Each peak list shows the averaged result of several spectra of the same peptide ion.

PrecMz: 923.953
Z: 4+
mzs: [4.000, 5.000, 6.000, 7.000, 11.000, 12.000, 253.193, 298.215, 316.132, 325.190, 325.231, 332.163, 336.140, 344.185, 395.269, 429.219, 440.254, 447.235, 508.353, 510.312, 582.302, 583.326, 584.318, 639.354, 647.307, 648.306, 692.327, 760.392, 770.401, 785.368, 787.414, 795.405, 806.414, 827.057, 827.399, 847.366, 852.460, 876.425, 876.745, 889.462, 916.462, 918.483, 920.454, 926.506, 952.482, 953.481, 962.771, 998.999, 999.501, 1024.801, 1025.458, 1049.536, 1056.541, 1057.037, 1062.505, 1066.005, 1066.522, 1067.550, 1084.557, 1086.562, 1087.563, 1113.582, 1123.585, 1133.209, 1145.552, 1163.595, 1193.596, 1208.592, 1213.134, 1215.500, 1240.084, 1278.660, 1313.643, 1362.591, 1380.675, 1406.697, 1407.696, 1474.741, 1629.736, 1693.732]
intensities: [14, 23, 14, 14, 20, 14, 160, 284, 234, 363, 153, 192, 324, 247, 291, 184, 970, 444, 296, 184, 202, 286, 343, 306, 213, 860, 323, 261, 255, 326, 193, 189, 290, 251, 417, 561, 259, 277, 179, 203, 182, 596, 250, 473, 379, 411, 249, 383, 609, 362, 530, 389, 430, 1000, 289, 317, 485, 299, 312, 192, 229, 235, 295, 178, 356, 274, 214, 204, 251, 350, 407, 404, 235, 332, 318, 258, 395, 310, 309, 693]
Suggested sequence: ALLPLLWEMFPNHPNLLPAYFAEDDHPQM(+15.99)EK
Conf.: 90%
Modified residues: oxidation on M29
Monoisotopic mass: 3691.7843 Da
From protein: Putative acid--amine ligase YgiC (ygiC, P0ADT5)
Location: 268-298
Order not fixed by the main ion series: A1-L3, E8-F10, P11-H13, P14-L17, P18-F21, A22-D25, P27-K31
Annotated peaks: 648.306 = y5, 785.368 = y6, 1215.500 = y10, 1693.732 = y14, 847.366 = y14++, 1066.005 = y18++, 1240.084 = y21++, 827.057 = y21+++, 962.771 = y24+++, 1024.801 = y25+++, 1062.505 = y26+++, 298.215 = b3, 395.269 = b4, 508.353 = b5, 584.318 = y5-CH4SO, 1629.736 = y14-CH4SO, 325.190 = internal PNL, 332.163 = internal PAY, 429.219 = internal LWE, 510.312 = internal PLLW, 639.354 = internal PLLWE, 770.401 = internal PLLWEM, 827.399 = y21+++ iso1, 1066.522 = y18++ iso1

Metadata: Organism(s): Escherichia coli. Fragmentation = HCD.